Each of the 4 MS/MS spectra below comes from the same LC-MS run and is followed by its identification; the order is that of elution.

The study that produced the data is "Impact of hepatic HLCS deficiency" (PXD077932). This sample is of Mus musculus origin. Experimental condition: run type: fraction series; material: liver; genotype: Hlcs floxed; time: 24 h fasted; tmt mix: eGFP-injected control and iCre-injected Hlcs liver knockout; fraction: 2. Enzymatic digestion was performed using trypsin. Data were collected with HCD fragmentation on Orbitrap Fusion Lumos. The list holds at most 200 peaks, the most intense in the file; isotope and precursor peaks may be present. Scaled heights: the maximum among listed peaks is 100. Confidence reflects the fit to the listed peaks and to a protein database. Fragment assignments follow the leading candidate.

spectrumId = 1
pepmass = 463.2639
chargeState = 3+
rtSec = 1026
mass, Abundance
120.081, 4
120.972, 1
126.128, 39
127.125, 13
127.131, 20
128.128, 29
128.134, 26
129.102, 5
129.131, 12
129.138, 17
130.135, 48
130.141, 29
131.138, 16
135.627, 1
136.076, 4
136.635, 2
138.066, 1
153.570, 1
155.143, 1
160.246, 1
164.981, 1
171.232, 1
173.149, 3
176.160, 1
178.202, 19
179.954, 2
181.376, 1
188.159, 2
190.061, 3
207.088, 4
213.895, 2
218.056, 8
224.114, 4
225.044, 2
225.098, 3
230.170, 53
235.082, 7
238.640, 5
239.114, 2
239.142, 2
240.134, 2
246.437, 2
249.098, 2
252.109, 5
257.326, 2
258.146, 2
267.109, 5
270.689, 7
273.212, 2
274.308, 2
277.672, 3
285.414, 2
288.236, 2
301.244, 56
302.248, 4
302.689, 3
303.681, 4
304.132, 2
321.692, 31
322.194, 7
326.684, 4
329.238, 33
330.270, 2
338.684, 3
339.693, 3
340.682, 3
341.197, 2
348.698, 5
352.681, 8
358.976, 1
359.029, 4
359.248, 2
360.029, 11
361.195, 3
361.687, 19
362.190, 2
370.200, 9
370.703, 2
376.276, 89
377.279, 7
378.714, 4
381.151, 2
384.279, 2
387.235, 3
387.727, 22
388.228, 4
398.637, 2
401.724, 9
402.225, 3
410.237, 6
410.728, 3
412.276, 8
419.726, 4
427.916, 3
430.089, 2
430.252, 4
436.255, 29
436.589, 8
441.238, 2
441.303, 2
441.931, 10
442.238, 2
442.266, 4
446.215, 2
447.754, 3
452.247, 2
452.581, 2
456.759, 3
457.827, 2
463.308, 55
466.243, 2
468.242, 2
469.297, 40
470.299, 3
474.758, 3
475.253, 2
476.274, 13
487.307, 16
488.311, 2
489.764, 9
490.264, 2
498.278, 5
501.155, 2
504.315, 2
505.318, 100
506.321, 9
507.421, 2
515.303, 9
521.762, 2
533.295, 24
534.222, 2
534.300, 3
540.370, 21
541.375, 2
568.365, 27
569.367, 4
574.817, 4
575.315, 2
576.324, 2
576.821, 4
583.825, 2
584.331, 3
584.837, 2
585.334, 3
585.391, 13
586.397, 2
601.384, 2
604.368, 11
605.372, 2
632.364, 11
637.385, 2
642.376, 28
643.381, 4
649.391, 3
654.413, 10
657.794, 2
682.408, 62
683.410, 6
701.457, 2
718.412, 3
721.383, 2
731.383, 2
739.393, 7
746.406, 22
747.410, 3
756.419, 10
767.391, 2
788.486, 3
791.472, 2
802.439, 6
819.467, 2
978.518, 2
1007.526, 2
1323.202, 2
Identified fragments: 376.276 [y1 +K(tmt)] | 505.318 [y2 +E] | 642.376 [y3 +H] | 321.692 [y3^2] | 756.419 [y4 +N] | 378.714 [y4^2] | 456.759 [y6^2 +GV] | 329.238 [b1 +(tmt)-V] | 476.274 [b2 +M(ox)] | 533.295 [b3 +G] | 632.364 [b4 +V] | 746.406 [b5 +N] | 359.248 [y1-NH3] | 487.307 [y2-H2O] | 739.393 [y4-NH3] | 370.200 [y4-NH3^2] | 447.754 [y6-H2O^2] | 521.762 [y7-NH3^2] | 412.276 [b2-CH4SO] | 469.297 [b3-CH4SO] | 568.365 [b4-CH4SO] | 682.408 [b5-CH4SO] | 819.467 [b6-CH4SO] | 301.244 [a1] | 604.368 [a4] | 718.412 [a5] | 441.931 [parent-CH4SO^3] | 224.114 [int NH-CO] | 239.114 [int HE-CO] | 249.098 [int HE-H2O] | 252.109 [int NH] | 267.109 [int HE] | 304.132 [int M(ox)GV] | 381.151 [int NHE] | 230.170 [tag ion] | 126.128 [tag reporter] | 127.125 [tag reporter] | 127.131 [tag reporter] | 128.128 [tag reporter] | 128.134 [tag reporter] | 129.131 [tag reporter] | 129.138 [tag reporter] | 130.135 [tag reporter] | 130.141 [tag reporter] | 131.138 [tag reporter] | 302.248 [a1 iso1] | 322.194 [y3^2 iso1] | 370.703 [y4-NH3^2 iso1] | 377.279 [y1 iso1] | 442.266 [parent-CH4SO^3 iso1] | 470.299 [b3-CH4SO iso1] | 488.311 [y2-H2O iso1] | 506.321 [y2 iso1] | 534.300 [b3 iso1] | 569.367 [b4-CH4SO iso1] | 605.372 [a4 iso1] | 643.381 [y3 iso1] | 683.410 [b5-CH4SO iso1] | 747.410 [b5 iso1]
Top hit: (tmt)-VM(ox)GVNHEK(tmt)
Estimated confidence: 99%

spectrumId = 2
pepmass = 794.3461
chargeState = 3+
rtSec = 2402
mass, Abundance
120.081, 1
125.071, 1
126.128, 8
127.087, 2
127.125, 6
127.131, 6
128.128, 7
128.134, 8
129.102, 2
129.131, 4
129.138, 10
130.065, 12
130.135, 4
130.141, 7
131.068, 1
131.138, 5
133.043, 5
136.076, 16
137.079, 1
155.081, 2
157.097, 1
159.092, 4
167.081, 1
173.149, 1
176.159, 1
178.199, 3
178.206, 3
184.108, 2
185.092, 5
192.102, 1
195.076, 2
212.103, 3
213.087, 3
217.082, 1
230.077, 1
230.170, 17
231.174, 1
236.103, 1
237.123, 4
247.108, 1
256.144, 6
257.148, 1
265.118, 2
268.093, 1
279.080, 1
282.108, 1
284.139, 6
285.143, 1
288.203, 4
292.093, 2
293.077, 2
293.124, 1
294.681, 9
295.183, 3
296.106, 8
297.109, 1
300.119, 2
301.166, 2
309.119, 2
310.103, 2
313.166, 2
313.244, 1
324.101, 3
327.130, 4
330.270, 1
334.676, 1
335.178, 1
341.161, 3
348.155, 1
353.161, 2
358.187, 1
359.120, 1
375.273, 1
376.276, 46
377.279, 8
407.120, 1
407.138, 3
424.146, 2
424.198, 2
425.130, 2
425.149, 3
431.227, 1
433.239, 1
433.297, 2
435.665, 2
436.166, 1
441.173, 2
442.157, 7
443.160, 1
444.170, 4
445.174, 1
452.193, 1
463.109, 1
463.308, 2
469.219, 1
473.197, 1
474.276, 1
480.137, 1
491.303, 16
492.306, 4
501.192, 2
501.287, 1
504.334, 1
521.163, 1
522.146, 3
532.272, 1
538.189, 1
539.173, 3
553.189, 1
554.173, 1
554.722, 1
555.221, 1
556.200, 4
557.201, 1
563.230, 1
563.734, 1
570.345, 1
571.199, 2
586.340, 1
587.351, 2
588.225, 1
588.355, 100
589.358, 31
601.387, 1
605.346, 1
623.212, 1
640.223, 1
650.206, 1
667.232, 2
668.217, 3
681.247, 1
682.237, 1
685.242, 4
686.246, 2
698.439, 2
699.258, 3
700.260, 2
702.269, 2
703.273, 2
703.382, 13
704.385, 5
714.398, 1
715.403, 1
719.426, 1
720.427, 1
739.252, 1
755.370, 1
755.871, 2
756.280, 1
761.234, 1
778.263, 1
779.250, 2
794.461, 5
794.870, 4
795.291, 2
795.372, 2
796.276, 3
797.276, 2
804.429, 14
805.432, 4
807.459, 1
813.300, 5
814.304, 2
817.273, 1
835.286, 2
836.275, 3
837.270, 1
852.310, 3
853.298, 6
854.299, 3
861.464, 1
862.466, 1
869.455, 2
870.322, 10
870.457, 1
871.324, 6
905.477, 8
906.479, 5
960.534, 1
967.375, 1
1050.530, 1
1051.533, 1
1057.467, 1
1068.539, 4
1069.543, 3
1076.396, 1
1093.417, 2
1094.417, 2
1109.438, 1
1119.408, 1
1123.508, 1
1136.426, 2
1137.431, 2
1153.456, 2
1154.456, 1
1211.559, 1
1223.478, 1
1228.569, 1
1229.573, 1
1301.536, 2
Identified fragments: 376.276 [y1 +K(tmt)] | 491.303 [y2 +D] | 588.355 [y3 +P] | 294.681 [y3^2] | 703.382 [y4 +D] | 804.429 [y5 +T] | 905.477 [y6 +T] | 1068.539 [y7 +Y] | 1228.569 [y8 +C(cam)] | 212.103 [b2 +NP] | 327.130 [b3 +D] | 441.173 [b4 +N] | 556.200 [b5 +D] | 685.242 [b6 +E] | 813.300 [b7 +Q] | 870.322 [b8 +G] | 967.375 [b9 +P] | 1153.456 [b10 +W] | 474.276 [y2-NH3] | 570.345 [y3-H2O] | 1050.530 [y7-H2O] | 195.076 [b2-NH3] | 309.119 [b3-H2O] | 310.103 [b3-NH3] | 424.146 [b4-NH3] | 538.189 [b5-H2O] | 539.173 [b5-NH3] | 667.232 [b6-H2O] | 668.217 [b6-NH3] | 796.276 [b7-NH3] | 852.310 [b8-H2O] | 853.298 [b8-NH3] | 1136.426 [b10-NH3] | 184.108 [a2] | 127.087 [int GP-CO] | 155.081 [int GP] | 185.092 [int PD-CO] | 213.087 [int PD] | 217.082 [int TD] | 230.077 [int DN] | 237.123 [int YT-CO] | 247.108 [int YT-H2O] | 256.144 [int PW-CO] | 265.118 [int YT] | 284.139 [int PW] | 296.106 [int C(cam)Y-CO] | 324.101 [int C(cam)Y] | 341.161 [int GPW] | 359.120 [int NDE] | 407.138 [int C(cam)YT-H2O] | 425.149 [int C(cam)YT] | 442.157 [int PDND] | 444.170 [int PWC(cam)] | 469.219 [int QGPW] | 501.192 [int GPWC(cam)] | 571.199 [int PDNDE] | 699.258 [int PDNDEQ] | 133.043 [imm(C(cam))] | 136.076 [imm(Y)] | 159.092 [imm(W)] | 230.170 [tag ion] | 126.128 [tag reporter] | 127.125 [tag reporter] | 127.131 [tag reporter] | 128.128 [tag reporter] | 128.134 [tag reporter] | 129.131 [tag reporter] | 129.138 [tag reporter] | 130.135 [tag reporter] | 130.141 [tag reporter] | 131.138 [tag reporter] | 137.079 [imm(Y) iso1] | 231.174 [tag ion iso1] | 257.148 [int PW-CO iso1] | 285.143 [int PW iso1] | 295.183 [y3^2 iso1] | 297.109 [int C(cam)Y-CO iso1] | 377.279 [y1 iso1] | 443.160 [int PDND iso1] | 445.174 [int PWC(cam) iso1] | 492.306 [y2 iso1] | 557.201 [b5 iso1] | 589.358 [y3 iso1] | 686.246 [b6 iso1] | 700.260 [int PDNDEQ iso1] | 704.385 [y4 iso1] | 797.276 [b7-NH3 iso1] | 805.432 [y5 iso1] | 814.304 [b7 iso1] | 854.299 [b8-NH3 iso1] | 871.324 [b8 iso1] | 906.479 [y6 iso1] | 1051.533 [y7-H2O iso1] | 1069.543 [y7 iso1] | 1137.431 [b10-NH3 iso1] | 1154.456 [b10 iso1] | 1229.573 [y8 iso1]
Top hit: NPDNDEQGPWC(cam)YTTDPDK(tmt)
Estimated confidence: 99%

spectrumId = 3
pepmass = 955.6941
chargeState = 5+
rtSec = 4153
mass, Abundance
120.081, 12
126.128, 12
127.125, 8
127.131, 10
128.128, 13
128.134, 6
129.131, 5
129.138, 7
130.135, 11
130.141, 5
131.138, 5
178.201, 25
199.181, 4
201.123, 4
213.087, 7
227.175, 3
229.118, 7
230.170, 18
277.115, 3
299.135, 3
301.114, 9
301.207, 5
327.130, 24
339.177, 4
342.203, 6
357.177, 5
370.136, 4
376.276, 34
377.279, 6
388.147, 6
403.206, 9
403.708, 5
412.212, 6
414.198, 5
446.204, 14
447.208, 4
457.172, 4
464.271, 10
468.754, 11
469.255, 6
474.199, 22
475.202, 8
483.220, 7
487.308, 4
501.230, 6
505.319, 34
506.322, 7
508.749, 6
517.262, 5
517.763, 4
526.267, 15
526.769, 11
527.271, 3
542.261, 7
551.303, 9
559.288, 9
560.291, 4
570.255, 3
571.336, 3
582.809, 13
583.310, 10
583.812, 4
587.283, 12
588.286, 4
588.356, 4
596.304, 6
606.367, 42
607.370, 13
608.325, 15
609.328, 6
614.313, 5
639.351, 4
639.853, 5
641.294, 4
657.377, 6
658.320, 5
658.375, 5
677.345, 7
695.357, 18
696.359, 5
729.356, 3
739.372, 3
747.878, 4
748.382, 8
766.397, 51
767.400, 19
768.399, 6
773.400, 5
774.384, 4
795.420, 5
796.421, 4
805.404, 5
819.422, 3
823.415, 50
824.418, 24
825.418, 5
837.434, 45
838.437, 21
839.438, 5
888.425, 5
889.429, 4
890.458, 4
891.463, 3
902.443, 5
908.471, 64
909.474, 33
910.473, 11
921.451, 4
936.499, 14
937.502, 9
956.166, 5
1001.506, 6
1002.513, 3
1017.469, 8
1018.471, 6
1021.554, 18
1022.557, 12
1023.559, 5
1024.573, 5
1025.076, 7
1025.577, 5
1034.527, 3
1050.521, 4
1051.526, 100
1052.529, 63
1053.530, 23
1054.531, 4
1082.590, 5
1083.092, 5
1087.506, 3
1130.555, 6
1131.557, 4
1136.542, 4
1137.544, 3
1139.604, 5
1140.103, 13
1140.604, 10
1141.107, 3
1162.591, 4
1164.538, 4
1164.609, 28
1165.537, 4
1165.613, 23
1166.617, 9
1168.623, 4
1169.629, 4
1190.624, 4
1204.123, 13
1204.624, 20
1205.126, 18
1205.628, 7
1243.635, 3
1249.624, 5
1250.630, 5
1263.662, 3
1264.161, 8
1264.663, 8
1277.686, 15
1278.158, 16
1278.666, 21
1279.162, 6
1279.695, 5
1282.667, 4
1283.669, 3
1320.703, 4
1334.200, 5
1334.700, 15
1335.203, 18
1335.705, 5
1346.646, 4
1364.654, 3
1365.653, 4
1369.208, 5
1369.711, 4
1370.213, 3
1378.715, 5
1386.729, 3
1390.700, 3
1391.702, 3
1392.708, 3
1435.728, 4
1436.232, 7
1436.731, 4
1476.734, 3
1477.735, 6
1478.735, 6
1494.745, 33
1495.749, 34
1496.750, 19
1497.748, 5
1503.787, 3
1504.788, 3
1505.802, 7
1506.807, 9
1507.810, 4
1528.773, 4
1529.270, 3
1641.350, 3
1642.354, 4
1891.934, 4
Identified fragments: 376.276 [y1 +K(tmt)] | 505.319 [y2 +E] | 606.367 [y3 +T] | 766.397 [y4 +C(cam)] | 837.434 [y5 +A] | 908.471 [y6 +A] | 1021.554 [y7 +I] | 1168.623 [y8 +F] | 1282.667 [y9 +N] | 1494.745 [y11 +PD] | 747.878 [y11^2] | 301.207 [b1 +(tmt)-A] | 464.271 [b2 +Y] | 551.303 [b3 +S] | 608.325 [b4 +G] | 695.357 [b5 +S] | 823.415 [b6 +Q] | 936.499 [b7 +I] | 1051.526 [b8 +D] | 1164.609 [b9 +I] | 1277.686 [b10 +L] | 1505.802 [b12 +ID] | 1139.604 [b17^2] | 1204.123 [b18^2 +E] | 1334.200 [b20^2 +FL] | 487.308 [y2-H2O] | 588.356 [y3-H2O] | 748.382 [y4-H2O] | 819.422 [y5-H2O] | 890.458 [y6-H2O] | 1476.734 [y11-H2O] | 795.420 [y12-H2O^2] | 677.345 [b5-H2O] | 805.404 [b6-H2O] | 1369.208 [b21-NH3^2] | 199.181 [int IL-CO] | 201.123 [int LS] | 213.087 [int PD] | 227.175 [int IL] | 229.118 [int ID] | 301.114 [int DQG] | 327.130 [int PDN] | 342.203 [int IDI] | 357.177 [int QID] | 388.147 [int SN(deam)GQ] | 414.198 [int IDQG] | 474.199 [int PDNF] | 587.283 [int PDNFI] | 658.320 [int PDNFIA] | 658.375 [int DQGK(tmt)] | 120.081 [imm(F)] | 230.170 [tag ion] | 126.128 [tag reporter] | 127.125 [tag reporter] | 127.131 [tag reporter] | 128.128 [tag reporter] | 128.134 [tag reporter] | 129.131 [tag reporter] | 129.138 [tag reporter] | 130.135 [tag reporter] | 130.141 [tag reporter] | 131.138 [tag reporter] | 377.279 [y1 iso1] | 475.202 [int PDNF iso1] | 506.322 [y2 iso1] | 588.286 [int PDNFI iso1] | 607.370 [y3 iso1] | 609.328 [b4 iso1] | 696.359 [b5 iso1] | 767.400 [y4 iso1] | 768.399 [y4 iso2] | 824.418 [b6 iso1] | 825.418 [b6 iso2] | 838.437 [y5 iso1] | 839.438 [y5 iso2] | 891.463 [y6-H2O iso1] | 909.474 [y6 iso1] | 910.473 [y6 iso2] | 937.502 [b7 iso1] | 1022.557 [y7 iso1] | 1023.559 [y7 iso2] | 1052.529 [b8 iso1] | 1053.530 [b8 iso2] | 1054.531 [b8 iso3] | 1140.103 [b17^2 iso1] | 1140.604 [b17^2 iso2] | 1141.107 [b17^2 iso3] | 1165.613 [b9 iso1] | 1166.617 [b9 iso2] | 1169.629 [y8 iso1] | 1204.624 [b18^2 iso1] | 1205.126 [b18^2 iso2] | 1205.628 [b18^2 iso3] | 1283.669 [y9 iso1] | 1369.711 [b21-NH3^2 iso1] | 1370.213 [b21-NH3^2 iso2] | 1495.749 [y11 iso1] | 1496.750 [y11 iso2] | 1497.748 [y11 iso3] | 1506.807 [b12 iso1] | 1507.810 [b12 iso2]
Top hit: (tmt)-AYSGSQIDILIDQGK(tmt)DDEFLSN(deam)GQLLPDNFIAAC(cam)TEK(tmt)
Estimated confidence: 90%

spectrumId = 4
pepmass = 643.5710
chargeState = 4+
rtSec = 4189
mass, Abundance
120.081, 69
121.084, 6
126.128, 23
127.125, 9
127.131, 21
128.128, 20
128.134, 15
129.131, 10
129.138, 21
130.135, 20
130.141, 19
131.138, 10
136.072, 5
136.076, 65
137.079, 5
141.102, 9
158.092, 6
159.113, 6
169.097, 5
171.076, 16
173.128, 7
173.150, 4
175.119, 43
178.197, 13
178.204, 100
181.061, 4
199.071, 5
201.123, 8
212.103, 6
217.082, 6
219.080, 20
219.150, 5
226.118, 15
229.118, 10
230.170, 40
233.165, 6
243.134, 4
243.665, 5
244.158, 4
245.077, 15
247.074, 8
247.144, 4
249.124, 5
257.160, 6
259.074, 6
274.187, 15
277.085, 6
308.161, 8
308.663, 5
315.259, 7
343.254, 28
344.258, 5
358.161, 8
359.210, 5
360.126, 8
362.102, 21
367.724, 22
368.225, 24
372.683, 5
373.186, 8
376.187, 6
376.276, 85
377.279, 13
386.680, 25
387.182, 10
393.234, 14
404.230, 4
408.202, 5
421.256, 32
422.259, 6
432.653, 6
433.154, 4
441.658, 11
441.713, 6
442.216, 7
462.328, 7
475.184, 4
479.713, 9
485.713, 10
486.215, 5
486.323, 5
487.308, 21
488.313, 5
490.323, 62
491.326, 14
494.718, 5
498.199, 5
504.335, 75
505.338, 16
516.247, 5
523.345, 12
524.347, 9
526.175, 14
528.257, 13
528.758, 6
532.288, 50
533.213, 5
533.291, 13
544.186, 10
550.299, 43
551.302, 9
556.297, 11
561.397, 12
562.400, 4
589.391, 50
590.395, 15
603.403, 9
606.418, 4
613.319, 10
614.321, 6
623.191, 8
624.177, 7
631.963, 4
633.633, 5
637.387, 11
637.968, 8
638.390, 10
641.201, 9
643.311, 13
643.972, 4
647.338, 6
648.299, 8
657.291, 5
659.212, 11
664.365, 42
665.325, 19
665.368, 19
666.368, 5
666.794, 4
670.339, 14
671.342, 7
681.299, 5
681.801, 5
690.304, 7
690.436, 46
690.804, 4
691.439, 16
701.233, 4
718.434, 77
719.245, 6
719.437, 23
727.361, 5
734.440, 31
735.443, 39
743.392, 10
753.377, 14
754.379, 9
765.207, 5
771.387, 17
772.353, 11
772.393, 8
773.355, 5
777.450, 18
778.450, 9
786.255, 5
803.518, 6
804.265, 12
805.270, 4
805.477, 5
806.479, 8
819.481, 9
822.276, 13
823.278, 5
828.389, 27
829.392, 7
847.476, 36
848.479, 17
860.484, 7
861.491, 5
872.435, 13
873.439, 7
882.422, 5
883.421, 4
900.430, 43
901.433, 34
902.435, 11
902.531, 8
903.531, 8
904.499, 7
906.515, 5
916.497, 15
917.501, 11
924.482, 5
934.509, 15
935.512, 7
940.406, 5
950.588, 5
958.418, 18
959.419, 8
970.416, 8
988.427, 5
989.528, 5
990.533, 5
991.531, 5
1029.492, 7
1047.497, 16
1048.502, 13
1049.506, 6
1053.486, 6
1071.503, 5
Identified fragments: 376.276 [y1 +K(tmt)] | 504.335 [y2 +Q] | 664.365 [y3 +C(cam)] | 777.450 [y4 +L] | 924.482 [y5 +M(ox)] | 393.234 [b1 +(tmt)-Y] | 556.297 [b2 +Y] | 613.319 [b3 +G] | 670.339 [b4 +G] | 771.387 [b5 +T] | 900.430 [b6 +E] | 1047.497 [b7 +F] | 486.323 [y2-H2O] | 487.308 [y2-NH3] | 244.158 [y2-NH3^2] | 647.338 [y3-NH3] | 860.484 [y5-CH4SO] | 989.528 [y6-CH4SO] | 753.377 [b5-H2O] | 882.422 [b6-H2O] | 1029.492 [b7-H2O] | 743.392 [a5] | 872.435 [a6] | 358.161 [int IDE] | 376.187 [int FID] | 120.081 [imm(F)] | 136.076 [imm(Y)] | 230.170 [tag ion] | 126.128 [tag reporter] | 127.125 [tag reporter] | 127.131 [tag reporter] | 128.128 [tag reporter] | 128.134 [tag reporter] | 129.131 [tag reporter] | 129.138 [tag reporter] | 130.135 [tag reporter] | 130.141 [tag reporter] | 131.138 [tag reporter] | 121.084 [imm(F) iso1] | 137.079 [imm(Y) iso1] | 377.279 [y1 iso1] | 488.313 [y2-NH3 iso1] | 505.338 [y2 iso1] | 614.321 [b3 iso1] | 665.368 [y3 iso1] | 666.368 [y3 iso2] | 671.342 [b4 iso1] | 754.379 [b5-H2O iso1] | 772.393 [b5 iso1] | 778.450 [y4 iso1] | 861.491 [y5-CH4SO iso1] | 873.439 [a6 iso1] | 883.421 [b6-H2O iso1] | 901.433 [b6 iso1] | 902.435 [b6 iso2] | 990.533 [y6-CH4SO iso1] | 991.531 [y6-CH4SO iso2] | 1048.502 [b7 iso1] | 1049.506 [b7 iso2]
Top hit: (tmt)-YYGGTEFIDELEM(ox)LC(cam)QK(tmt) picked at isotope +1
Estimated confidence: 99%